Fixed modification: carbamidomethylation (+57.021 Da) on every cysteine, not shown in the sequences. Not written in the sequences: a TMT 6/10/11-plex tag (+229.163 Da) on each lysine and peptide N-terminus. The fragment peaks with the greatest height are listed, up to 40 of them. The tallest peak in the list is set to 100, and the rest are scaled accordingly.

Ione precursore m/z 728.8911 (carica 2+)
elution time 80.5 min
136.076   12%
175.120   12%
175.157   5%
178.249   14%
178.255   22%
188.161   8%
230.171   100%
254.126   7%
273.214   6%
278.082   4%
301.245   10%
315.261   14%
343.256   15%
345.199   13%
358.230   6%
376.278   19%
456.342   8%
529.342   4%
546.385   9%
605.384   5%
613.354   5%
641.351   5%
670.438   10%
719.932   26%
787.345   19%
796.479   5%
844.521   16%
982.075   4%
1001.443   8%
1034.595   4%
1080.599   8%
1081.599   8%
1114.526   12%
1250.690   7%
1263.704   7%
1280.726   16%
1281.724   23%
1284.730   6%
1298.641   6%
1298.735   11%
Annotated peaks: 175.120: y1 +R; 787.345: y7; 1001.443: y9 +VD; 1114.526: y10 +I; 343.256: b1 +I; 456.342: b2 +I; 670.438: b4 +VD; 315.261: a1; 278.082: int(GGM[Dioxidation]); 136.076: imm. Y; 230.171: cleaved tag
Possible peptides:
- IIVDTYGGM[Dioxidation]AR, doubtful, 35%
Measured neutral mass: 1455.768 Da

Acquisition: The sample was sourced from Desulfitobacterium hafniense DCB-2. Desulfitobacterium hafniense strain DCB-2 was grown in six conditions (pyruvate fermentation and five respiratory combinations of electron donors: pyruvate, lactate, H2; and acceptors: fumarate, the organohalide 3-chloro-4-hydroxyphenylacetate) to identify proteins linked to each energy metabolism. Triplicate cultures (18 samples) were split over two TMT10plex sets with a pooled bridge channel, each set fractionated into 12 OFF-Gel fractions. Sample conditions: strain: DCB-2; material: cells; extract: OFF-Gel peptide fraction; fraction: 07. The protease used was trypsin. MS instrument: Orbitrap Fusion Lumos | fragmentation: HCD.